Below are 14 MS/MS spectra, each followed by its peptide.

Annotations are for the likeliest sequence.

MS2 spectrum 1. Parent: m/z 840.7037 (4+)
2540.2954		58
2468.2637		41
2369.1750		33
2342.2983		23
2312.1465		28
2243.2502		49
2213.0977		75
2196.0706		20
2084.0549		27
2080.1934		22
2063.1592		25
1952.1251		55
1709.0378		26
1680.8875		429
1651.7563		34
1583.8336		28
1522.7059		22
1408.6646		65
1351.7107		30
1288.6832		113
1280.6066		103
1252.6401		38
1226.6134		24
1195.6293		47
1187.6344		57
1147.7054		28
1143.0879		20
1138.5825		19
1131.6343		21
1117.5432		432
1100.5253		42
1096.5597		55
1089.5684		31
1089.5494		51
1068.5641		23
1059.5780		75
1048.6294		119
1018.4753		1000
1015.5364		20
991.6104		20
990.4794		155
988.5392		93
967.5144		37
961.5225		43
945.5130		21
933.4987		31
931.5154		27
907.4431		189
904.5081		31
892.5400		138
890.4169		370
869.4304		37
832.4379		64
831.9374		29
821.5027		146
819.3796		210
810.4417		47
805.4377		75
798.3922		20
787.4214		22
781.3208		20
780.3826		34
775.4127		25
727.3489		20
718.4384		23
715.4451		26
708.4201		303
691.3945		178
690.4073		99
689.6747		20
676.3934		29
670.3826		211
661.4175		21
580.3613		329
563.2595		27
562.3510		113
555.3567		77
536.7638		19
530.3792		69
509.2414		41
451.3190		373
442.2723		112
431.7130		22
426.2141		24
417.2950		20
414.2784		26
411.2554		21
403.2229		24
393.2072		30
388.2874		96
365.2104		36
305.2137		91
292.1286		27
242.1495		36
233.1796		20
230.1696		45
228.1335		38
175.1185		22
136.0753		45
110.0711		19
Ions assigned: 451.3190: y1, 580.3613: y2, 708.4201: y3, 821.5027: y4, 411.2554: y4++, 892.5400: y5, 991.6104: y6, 1048.6294: y7, 1147.7054: y8, 1709.0378: y10, 1952.1251: y12, 2080.1934: y13, 2243.2502: y14, 2342.2983: y15, 442.2723: b1, 555.3567: b2, 670.3826: b3, 819.3796: b4, 890.4169: b5, 1018.4753: b6, 1117.5432: b7, 1280.6066: b8, 1408.6646: b9, 1522.7059: b10, 1651.7563: b11, 2084.0549: b12, 2213.0977: b13, 2312.1465: b14, 2369.1750: b15, 2468.2637: b16, 562.3510: y2-H2O, 690.4073: y3-H2O, 691.3945: y3-NH3, 2063.1592: y13-NH3, 1100.5253: b7-NH3, 2196.0706: b13-NH3, 414.2784: a1, 990.4794: a6, 1089.5494: a7, 228.1335: QV internal, 242.1495: LQ internal, 292.1286: YQ internal, 661.4175: K[+304.2071]EV internal, 676.3934: NEK[+304.2071] internal, 718.4384: K[+304.2071]EVG internal, 805.4377: NEK[+304.2071]E internal, 110.0711: immonium H, 136.0753: immonium Y, 305.2137: tag ion
Candidate peptides:
1. [+304.2071]-HIDC[+45.9877]AQVYQNEK[+304.2071]EVGVALQEK[+304.2071]: strong, 90%

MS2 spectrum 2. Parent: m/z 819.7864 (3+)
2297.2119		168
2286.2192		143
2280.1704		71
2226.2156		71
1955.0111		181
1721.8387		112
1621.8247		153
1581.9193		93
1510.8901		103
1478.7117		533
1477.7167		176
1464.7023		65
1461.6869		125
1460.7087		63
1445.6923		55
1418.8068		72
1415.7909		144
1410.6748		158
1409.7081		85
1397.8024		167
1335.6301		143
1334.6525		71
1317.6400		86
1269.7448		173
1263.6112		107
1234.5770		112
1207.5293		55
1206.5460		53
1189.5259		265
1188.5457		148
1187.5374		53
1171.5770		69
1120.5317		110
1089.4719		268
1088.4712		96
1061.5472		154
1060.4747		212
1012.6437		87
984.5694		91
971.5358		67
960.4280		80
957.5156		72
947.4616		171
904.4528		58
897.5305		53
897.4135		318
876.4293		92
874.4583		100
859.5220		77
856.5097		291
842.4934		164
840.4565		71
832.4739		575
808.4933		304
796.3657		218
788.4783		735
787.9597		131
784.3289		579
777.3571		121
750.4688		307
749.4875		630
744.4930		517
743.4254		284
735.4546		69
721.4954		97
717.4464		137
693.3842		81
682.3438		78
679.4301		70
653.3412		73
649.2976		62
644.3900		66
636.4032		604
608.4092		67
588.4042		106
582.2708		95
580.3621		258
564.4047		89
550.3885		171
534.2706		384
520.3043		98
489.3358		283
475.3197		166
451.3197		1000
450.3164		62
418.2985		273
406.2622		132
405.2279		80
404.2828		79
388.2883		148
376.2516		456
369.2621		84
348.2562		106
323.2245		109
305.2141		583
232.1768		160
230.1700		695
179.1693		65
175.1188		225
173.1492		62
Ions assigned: 175.1188: y1, 405.2279: y3, 534.2706: y4, 649.2976: y5, 777.3571: y6, 876.4293: y7, 947.4616: y8, 1317.6400: y11, 369.2621: b1++, 1012.6437: b3, 1269.7448: b5, 1397.8024: b6, 1510.8901: b7, 1581.9193: b8, 1171.5770: y10-NH3, 305.2141: tag ion
Candidate peptides:
1. (+304.21)-K(+304.21)FQQEQLAVQDEMVR: strong, 90%
Precursor mass error: +1.3 ppm
Bond coverage: 12 of 14

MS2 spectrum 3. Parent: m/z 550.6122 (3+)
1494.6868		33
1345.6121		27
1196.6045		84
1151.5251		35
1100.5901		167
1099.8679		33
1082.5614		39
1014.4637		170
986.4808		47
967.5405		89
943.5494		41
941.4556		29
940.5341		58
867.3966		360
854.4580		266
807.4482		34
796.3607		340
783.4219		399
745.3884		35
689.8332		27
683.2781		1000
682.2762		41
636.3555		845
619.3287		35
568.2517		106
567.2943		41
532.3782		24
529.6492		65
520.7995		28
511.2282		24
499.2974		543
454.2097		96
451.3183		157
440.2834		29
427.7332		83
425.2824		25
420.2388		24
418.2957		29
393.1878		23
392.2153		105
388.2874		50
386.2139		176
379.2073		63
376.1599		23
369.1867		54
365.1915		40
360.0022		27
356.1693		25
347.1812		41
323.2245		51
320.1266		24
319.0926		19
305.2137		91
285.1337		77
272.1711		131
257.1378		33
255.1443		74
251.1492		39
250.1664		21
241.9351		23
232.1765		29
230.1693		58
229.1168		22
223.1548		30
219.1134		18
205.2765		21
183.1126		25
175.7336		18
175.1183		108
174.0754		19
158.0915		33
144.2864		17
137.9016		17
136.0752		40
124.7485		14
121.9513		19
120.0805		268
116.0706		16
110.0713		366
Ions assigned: 175.1183: y1, 272.1711: y2, 386.2139: y3, 499.2974: y4, 636.3555: y5, 783.4219: y6, 392.2153: y6++, 854.4580: y7, 427.7332: y7++, 967.5405: y8, 1082.5614: y9, 1196.6045: y11, 454.2097: b1, 511.2282: b2, 568.2517: b3, 683.2781: b4, 796.3607: b5, 867.3966: b6, 1014.4637: b7, 1151.5251: b8, 689.8332: b10++, 158.0915: y1-NH3, 255.1443: y2-NH3, 369.1867: y3-NH3, 619.3287: y5-NH3, 219.1134: AF internal, 223.1548: HL-CO internal, 229.1168: DI internal, 251.1492: HL internal, 257.1378: FH-CO internal, 285.1337: FH internal, 356.1693: AFH internal, 365.1915: HLN internal, 110.0713: immonium H, 120.0805: immonium F, 305.2137: tag ion
Candidate peptides:
1. [+304.2071]-C[+45.9877]GGDIAFHLNPR: strong, 90%

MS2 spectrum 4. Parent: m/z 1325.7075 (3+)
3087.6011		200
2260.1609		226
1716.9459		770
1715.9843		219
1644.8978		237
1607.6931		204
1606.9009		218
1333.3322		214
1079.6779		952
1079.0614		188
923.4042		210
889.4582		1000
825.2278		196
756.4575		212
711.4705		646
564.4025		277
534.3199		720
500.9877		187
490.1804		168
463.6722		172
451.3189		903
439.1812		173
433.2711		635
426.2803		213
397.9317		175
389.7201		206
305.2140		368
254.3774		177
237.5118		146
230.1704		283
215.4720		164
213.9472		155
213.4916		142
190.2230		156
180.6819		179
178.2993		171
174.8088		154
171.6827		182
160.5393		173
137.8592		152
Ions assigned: 451.3189: y1, 564.4025: y2, 711.4705: y3, 1079.6779: y7, 1606.9009: y12, 2260.1609: y18, 433.2711: b1, 534.3199: b2, 889.4582: b5, 1644.8978: b9, 439.1812: PPED internal, 756.4575: EPPK(+304.21) internal, 305.2140: tag ion
Candidate peptides:
1. (+304.21)-QTPEEPPK(+304.21)EAPPEDQSPTAEEPTGIFLK(+304.21): strong, 90%
Precursor mass error: +0.6 ppm
Bond coverage: 10 of 27

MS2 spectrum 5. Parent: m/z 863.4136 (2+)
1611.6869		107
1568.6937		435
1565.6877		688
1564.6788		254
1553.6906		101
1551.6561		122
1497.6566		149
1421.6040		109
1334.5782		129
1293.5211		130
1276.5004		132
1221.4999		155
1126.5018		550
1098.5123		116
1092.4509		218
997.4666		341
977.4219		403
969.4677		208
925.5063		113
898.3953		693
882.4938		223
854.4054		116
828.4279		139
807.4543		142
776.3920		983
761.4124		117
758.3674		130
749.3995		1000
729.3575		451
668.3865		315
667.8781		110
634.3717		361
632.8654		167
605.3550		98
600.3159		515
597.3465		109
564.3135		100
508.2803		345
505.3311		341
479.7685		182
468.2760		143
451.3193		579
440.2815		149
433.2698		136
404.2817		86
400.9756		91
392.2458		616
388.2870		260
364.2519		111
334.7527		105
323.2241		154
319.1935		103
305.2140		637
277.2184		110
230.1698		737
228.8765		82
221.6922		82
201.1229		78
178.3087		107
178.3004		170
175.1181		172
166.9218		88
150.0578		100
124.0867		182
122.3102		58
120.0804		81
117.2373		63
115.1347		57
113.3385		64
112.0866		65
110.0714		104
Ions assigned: 451.3193: y1, 600.3159: y2, 729.3575: y3, 828.4279: y4, 977.4219: y5, 1092.4509: y6, 1221.4999: y7, 1334.5782: y8, 392.2458: b1, 505.3311: b2, 634.3717: b3, 749.3995: b4, 898.3953: b5, 997.4666: b6, 1126.5018: b7, 364.2519: a1, 969.4677: a6, 1098.5123: a7, 854.4054: precursor-H2O++, 305.2140: tag ion
Candidate peptides:
1. [+304.2071]-SLEDC[+45.9877]VEC[+45.9877]K[+304.2071]: strong, 90%

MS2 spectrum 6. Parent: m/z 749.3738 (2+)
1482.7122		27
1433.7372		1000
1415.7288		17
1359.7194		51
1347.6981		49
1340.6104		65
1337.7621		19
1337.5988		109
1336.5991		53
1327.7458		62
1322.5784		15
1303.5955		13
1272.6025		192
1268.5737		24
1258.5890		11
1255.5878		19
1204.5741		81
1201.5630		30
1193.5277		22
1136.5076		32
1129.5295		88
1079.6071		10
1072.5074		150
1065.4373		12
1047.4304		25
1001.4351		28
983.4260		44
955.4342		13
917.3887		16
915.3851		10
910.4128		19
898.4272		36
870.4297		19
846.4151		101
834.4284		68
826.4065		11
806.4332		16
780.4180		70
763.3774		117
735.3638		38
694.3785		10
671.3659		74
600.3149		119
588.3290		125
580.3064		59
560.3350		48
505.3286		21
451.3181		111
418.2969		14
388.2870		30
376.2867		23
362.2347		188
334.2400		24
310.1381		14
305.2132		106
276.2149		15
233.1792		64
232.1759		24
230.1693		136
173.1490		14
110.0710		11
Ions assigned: 451.3181: y1, 600.3149: y2, 763.3774: y3, 910.4128: y4, 1136.5076: y6, 362.2347: b1, 588.3290: b3, 735.3638: b4, 898.4272: b5, 1047.4304: b6, 846.4151: y4-CH4SO, 1072.5074: y6-CH4SO, 671.3659: b4-CH4SO, 834.4284: b5-CH4SO, 983.4260: b6-CH4SO, 334.2400: a1, 560.3350: a3, 870.4297: a5, 305.2132: tag ion
Candidate peptides:
1. [+304.2071]-GPEM[+15.9949]YC[+45.9877]K[+304.2071]: strong, 90%

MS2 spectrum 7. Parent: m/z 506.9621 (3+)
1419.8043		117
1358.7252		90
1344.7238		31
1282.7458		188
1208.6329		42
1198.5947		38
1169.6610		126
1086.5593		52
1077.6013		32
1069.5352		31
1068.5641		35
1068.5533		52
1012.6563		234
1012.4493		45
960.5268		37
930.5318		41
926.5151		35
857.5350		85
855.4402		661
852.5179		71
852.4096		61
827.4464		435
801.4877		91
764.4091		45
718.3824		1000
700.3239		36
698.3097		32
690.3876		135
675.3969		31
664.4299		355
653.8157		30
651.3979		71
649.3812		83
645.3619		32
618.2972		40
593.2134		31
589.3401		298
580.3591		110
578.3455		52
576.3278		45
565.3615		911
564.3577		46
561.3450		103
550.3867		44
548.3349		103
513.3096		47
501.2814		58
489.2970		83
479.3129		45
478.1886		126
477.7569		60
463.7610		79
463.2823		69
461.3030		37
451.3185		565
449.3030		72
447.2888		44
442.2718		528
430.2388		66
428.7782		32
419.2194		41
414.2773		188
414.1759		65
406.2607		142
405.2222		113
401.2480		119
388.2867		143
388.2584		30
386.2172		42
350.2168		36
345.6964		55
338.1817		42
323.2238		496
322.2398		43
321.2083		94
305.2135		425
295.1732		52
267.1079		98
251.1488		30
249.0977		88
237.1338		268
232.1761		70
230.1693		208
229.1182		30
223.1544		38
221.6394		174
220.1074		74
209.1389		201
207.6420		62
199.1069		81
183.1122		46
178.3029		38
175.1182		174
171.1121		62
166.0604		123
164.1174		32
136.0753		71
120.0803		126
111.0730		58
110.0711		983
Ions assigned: 451.3185: y1, 565.3615: y2, 664.4299: y3, 801.4877: y4, 401.2480: y4++, 930.5318: y5, 1077.6013: y6, 442.2718: b1, 221.6394: b1++, 589.3401: b2, 295.1732: b2++, 718.3824: b3, 855.4402: b4, 477.7569: b5++, 1068.5533: b6, 548.3349: y2-NH3, 419.2194: b4-H2O++, 414.2773: a1, 561.3450: a2, 690.3876: a3, 827.4464: a4, 501.2814: precursor-NH3+++, 209.1389: HV-CO internal, 237.1338: HV internal, 249.0977: EH-H2O internal, 267.1079: EH internal, 414.1759: FEH internal, 110.0711: immonium H, 120.0803: immonium F, 305.2135: tag ion, 111.0730: immonium H isotope
Candidate peptides:
1. (+304.21)-HFEHVNK(+304.21): very strong, 99%
Precursor mass error: +2.9 ppm
Bond coverage: 6 of 6

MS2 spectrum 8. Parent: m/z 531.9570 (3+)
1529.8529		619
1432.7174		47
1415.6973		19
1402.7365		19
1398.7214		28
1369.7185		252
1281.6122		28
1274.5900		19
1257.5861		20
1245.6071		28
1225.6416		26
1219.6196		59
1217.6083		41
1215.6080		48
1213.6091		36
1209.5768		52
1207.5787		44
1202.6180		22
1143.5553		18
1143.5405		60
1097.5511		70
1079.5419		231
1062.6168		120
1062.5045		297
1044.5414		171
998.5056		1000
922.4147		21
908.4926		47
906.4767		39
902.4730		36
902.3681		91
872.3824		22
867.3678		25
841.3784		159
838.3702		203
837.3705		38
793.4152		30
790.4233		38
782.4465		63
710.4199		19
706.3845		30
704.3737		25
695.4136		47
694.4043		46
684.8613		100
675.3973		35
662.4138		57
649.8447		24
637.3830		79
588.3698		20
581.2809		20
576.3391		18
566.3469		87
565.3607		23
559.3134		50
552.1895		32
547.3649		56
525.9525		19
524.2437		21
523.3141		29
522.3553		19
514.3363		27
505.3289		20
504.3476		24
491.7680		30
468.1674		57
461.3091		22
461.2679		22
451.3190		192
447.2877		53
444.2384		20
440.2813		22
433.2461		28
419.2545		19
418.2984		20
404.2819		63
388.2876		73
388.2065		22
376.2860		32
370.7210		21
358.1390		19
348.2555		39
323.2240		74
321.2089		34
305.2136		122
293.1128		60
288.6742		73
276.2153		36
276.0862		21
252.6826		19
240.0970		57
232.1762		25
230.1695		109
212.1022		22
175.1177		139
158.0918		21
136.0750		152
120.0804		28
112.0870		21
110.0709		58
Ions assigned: 451.3190: y1, 566.3469: y2, 637.3830: y3, 576.3391: b2, 288.6742: b2++, 1143.5405: b7, 559.3134: b2-NH3, 706.3845: b3-NH3, 793.4152: b4-NH3, 1079.5419: b7-CH4SO, 695.4136: a3, 525.9525: precursor-H2O+++, 112.0870: immonium R-NH3, 120.0804: immonium F, 305.2136: tag ion
Candidate peptides:
1. (+304.21)-RDFSM(+15.99)ADK(+304.21): strong, 90%
Precursor mass error: +0.9 ppm
Bond coverage: 4 of 7

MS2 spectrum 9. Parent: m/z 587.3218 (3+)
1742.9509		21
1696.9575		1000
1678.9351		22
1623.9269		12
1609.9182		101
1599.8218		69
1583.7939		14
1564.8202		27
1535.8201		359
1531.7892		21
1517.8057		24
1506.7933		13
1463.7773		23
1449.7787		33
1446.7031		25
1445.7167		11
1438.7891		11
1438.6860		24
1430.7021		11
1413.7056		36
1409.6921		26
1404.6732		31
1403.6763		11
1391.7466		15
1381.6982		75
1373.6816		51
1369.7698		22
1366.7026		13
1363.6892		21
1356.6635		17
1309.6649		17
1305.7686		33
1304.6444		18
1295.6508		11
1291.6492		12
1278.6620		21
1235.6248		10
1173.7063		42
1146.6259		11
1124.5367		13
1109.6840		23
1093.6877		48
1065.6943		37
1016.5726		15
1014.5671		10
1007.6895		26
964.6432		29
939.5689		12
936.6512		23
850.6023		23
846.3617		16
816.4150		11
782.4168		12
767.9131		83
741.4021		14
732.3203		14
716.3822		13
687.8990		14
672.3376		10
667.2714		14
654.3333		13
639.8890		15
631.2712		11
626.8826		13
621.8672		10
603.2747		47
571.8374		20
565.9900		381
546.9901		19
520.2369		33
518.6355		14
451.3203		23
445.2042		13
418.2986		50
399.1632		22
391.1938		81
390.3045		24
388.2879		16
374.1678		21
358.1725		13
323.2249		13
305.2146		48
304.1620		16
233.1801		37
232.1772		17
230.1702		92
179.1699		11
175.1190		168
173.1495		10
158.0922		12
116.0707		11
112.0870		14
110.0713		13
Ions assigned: 175.1190: y1, 304.1620: y2, 391.1938: y3, 520.2369: y4, 667.2714: y5, 418.2986: b1, 850.6023: b2, 964.6432: b3, 1093.6877: b4, 1369.7698: b6, 158.0922: y1-NH3, 374.1678: y3-NH3, 603.2747: y5-CH4SO, 732.3203: y6-CH4SO, 846.3617: y7-CH4SO, 1278.6620: y8-CH4SO, 1305.7686: b6-CH4SO, 1438.7891: b7-H2O, 390.3045: a1, 936.6512: a3, 1065.6943: a4, 565.9900: precursor-CH4SO+++, 112.0870: immonium R-NH3, 305.2146: tag ion
Candidate peptides:
1. (+304.21)-LK(+304.21)NEM(+15.99)ESER: strong, 90%
Precursor mass error: +0.3 ppm
Bond coverage: 8 of 8

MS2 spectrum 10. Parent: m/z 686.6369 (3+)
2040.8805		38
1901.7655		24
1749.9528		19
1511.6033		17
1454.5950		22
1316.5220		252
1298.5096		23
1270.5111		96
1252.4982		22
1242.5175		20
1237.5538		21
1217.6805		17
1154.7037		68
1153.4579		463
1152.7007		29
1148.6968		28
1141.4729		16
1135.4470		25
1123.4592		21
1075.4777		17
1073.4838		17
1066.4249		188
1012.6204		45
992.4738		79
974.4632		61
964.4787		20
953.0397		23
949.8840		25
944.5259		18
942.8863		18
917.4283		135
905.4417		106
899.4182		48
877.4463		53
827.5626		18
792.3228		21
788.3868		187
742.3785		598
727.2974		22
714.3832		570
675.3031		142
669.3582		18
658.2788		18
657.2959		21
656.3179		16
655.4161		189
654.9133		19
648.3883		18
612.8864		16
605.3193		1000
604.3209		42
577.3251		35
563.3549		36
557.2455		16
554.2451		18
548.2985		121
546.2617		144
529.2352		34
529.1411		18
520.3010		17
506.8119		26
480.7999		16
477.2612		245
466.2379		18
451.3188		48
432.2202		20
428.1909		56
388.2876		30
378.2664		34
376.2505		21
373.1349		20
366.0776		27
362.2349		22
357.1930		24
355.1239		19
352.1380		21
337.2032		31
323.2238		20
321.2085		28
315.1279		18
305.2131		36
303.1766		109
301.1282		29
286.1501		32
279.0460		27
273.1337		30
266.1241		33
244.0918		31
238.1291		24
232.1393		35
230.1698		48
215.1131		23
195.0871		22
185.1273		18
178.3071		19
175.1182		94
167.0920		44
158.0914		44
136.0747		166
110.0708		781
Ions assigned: 175.1182: y1, 232.1393: y2, 303.1766: y3, 432.2202: y4, 546.2617: y5, 675.3031: y6, 788.3868: y7, 917.4283: y8, 1066.4249: y9, 1153.4579: y10, 1316.5220: y11, 727.2974: y12++, 362.2349: b1, 477.2612: b2, 548.2985: b3, 605.3193: b4, 742.3785: b5, 905.4417: b6, 992.4738: b7, 1141.4729: b8, 1270.5111: b9, 158.0914: y1-NH3, 215.1131: y2-NH3, 286.1501: y3-NH3, 529.2352: y5-NH3, 657.2959: y6-H2O, 658.2788: y6-NH3, 899.4182: y8-H2O, 1135.4470: y10-H2O, 1298.5096: y11-H2O, 974.4632: b7-H2O, 1123.4592: b8-H2O, 1252.4982: b9-H2O, 520.3010: a3, 577.3251: a4, 714.3832: a5, 877.4463: a6, 964.4787: a7, 1242.5175: a9, 167.0920: GH-CO internal, 195.0871: GH internal, 244.0918: EN internal, 266.1241: AGH internal, 273.1337: HY-CO internal, 279.0460: C[+45.9877]E internal, 301.1282: HY internal, 315.1279: NEA internal, 355.1239: ENE-H2O internal, 366.0776: SC[+45.9877]E internal, 373.1349: ENE internal, 529.1411: YSC[+45.9877]E internal, 110.0708: immonium H, 136.0747: immonium Y, 305.2131: tag ion
Candidate peptides:
1. [+304.2071]-GDAGHYSC[+45.9877]EIENEAGR: strong, 90%

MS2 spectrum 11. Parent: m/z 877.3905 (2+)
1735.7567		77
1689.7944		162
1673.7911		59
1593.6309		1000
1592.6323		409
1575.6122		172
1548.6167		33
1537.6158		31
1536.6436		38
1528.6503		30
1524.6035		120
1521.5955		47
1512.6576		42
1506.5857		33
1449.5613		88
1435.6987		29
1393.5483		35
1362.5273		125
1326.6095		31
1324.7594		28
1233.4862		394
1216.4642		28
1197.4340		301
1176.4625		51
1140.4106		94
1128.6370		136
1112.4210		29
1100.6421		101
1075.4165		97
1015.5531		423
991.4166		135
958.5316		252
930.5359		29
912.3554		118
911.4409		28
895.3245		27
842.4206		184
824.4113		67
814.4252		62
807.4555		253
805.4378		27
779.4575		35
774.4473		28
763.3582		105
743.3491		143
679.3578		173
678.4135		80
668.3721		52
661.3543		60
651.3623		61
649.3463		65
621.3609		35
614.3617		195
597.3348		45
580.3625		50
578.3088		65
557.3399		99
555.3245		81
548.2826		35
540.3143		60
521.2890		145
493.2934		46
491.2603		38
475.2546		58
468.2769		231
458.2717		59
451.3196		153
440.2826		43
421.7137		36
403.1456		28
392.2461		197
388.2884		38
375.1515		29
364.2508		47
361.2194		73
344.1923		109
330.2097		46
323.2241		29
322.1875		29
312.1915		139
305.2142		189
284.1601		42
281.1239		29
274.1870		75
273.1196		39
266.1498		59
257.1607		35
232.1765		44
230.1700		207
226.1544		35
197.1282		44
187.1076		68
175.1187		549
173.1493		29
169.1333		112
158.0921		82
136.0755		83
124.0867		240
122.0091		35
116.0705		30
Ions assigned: 175.1187: y1, 274.1870: y2, 361.2194: y3, 557.3399: y5, 614.3617: y6, 763.3582: y7, 912.3554: y8, 1075.4165: y9, 1176.4625: y10, 1233.4862: y11, 1362.5273: y12, 392.2461: b1, 521.2890: b2, 578.3088: b3, 679.3578: b4, 842.4206: b5, 991.4166: b6, 1140.4106: b7, 1197.4340: b8, 1393.5483: b10, 158.0921: y1-NH3, 257.1607: y2-NH3, 344.1923: y3-NH3, 540.3143: y5-NH3, 597.3348: y6-NH3, 895.3245: y8-NH3, 1216.4642: y11-NH3, 824.4113: b5-H2O, 364.2508: a1, 493.2934: a2, 651.3623: a4, 814.4252: a5, 1112.4210: a7, 266.1498: PVS-H2O internal, 284.1601: PVS internal, 403.1456: C[+45.9877]GPV internal, 136.0755: immonium Y, 305.2142: tag ion
Candidate peptides:
1. [+304.2071]-SEGTYC[+45.9877]C[+45.9877]GPVSVR: strong, 90%

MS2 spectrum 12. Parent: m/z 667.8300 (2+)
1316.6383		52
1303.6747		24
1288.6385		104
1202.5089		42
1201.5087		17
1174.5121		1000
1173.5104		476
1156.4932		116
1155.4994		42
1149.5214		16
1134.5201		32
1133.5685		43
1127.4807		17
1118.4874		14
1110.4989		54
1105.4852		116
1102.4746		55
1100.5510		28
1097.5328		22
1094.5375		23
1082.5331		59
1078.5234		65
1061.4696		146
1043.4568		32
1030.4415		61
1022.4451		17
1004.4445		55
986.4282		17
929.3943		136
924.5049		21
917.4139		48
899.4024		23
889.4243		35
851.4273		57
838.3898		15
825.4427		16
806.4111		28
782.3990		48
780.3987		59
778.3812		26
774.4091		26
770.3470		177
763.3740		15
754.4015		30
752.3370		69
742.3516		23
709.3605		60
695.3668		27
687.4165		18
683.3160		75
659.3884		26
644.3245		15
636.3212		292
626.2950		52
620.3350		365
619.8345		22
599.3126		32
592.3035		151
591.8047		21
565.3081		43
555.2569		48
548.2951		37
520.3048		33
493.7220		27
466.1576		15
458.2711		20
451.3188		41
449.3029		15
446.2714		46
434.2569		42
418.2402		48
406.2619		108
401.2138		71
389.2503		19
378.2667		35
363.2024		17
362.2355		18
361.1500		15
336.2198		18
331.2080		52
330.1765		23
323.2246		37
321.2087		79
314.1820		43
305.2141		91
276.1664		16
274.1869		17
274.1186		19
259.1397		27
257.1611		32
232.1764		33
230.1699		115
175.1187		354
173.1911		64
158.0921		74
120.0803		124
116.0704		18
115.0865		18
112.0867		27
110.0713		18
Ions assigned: 175.1187: y1, 274.1869: y2, 331.2080: y3, 418.2402: y4, 565.3081: y5, 709.3605: y7, 780.3987: y8, 929.3943: y9, 406.2619: b1, 555.2569: b2, 626.2950: b3, 683.3160: b4, 770.3470: b5, 917.4139: b6, 1004.4445: b7, 1061.4696: b8, 158.0921: y1-NH3, 257.1611: y2-NH3, 314.1820: y3-NH3, 401.2138: y4-NH3, 763.3740: y8-NH3, 752.3370: b5-H2O, 899.4024: b6-H2O, 986.4282: b7-H2O, 1043.4568: b8-H2O, 378.2667: a1, 742.3516: a5, 889.4243: a6, 112.0867: immonium R-NH3, 120.0803: immonium F, 305.2141: tag ion
Candidate peptides:
1. [+304.2071]-TC[+45.9877]AGSFSGVR: strong, 90%

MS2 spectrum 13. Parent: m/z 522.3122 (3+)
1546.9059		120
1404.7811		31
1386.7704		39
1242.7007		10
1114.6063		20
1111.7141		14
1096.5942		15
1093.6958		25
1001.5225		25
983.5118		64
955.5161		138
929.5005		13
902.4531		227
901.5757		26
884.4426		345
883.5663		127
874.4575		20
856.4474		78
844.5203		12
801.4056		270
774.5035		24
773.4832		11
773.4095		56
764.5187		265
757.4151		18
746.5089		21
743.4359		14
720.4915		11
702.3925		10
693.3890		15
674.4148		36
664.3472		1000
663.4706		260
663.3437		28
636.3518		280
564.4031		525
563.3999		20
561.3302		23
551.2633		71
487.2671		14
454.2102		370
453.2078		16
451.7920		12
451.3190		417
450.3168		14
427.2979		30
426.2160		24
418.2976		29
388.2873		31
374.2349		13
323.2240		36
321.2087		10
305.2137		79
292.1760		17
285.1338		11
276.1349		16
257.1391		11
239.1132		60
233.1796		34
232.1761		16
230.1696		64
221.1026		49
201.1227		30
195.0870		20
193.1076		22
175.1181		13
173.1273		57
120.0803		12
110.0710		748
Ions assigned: 451.3190: y1, 564.4031: y2, 663.4706: y3, 764.5187: y4, 901.5757: y5, 1111.7141: y7, 454.2102: b1, 551.2633: b2, 664.3472: b3, 801.4056: b4, 902.4531: b5, 1001.5225: b6, 1114.6063: b7, 746.5089: y4-H2O, 883.5663: y5-H2O, 1093.6958: y7-H2O, 884.4426: b5-H2O, 983.5118: b6-H2O, 1096.5942: b7-H2O, 426.2160: a1, 636.3518: a3, 773.4095: a4, 874.4575: a5, 173.1273: TV-CO internal, 201.1227: TV internal, 221.1026: HT-H2O internal, 239.1132: HT internal, 110.0710: immonium H, 305.2137: tag ion
Candidate peptides:
1. [+304.2071]-C[+45.9877]PLHTVLK[+304.2071]: strong, 90%

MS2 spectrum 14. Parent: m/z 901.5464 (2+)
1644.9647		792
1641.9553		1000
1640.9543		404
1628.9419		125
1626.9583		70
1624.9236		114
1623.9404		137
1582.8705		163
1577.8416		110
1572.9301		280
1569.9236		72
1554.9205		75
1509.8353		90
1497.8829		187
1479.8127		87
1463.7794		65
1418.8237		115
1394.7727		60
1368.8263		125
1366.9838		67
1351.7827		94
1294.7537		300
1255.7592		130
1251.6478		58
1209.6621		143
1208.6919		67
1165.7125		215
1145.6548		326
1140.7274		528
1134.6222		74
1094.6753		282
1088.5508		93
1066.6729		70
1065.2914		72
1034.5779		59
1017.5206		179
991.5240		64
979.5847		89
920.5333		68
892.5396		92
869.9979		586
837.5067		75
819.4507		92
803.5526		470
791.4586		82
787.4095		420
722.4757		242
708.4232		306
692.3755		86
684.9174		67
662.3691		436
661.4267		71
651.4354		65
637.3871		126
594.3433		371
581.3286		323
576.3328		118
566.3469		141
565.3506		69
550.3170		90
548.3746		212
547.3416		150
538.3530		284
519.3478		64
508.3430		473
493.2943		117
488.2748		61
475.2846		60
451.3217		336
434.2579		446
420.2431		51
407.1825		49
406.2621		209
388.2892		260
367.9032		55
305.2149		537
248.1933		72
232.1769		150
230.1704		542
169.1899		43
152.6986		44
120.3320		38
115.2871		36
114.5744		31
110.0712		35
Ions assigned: 451.3217: y1, 508.3430: y2, 637.3871: y3, 708.4232: y4, 1140.7274: y5, 1255.7592: y6, 1368.8263: y7, 684.9174: y7++, 434.2579: b1, 547.3416: b2, 662.3691: b3, 1094.6753: b4, 1165.7125: b5, 1294.7537: b6, 1351.7827: b7, 406.2621: a1, 519.3478: a2, 1066.6729: a4, 892.5396: precursor-H2O++, 661.4267: IDK(+304.21) internal, 305.2149: tag ion
Candidate peptides:
1. (+304.21)-EIDK(+304.21)AEGK(+304.21): very strong, 99%
Precursor mass error: +0.9 ppm
Bond coverage: 7 of 7

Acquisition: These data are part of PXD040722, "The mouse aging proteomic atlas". Organism: Mus musculus. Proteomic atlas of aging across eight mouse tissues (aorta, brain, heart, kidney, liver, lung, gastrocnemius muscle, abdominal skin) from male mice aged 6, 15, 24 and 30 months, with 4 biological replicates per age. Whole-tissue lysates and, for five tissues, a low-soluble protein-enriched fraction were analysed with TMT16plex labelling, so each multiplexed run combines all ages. Tissue pulverised in liquid nitrogen; whole-tissue lysate in Laemmli buffer or low-soluble fraction after SDS/water washes; S-Trap trypsin digestion, TMT16plex labelling, high-pH RP fractionation; nano-LC C18 on Orbitrap Fusion Lumos, positive DDA. enzyme=trypsin. The instrument used was Orbitrap Fusion Lumos.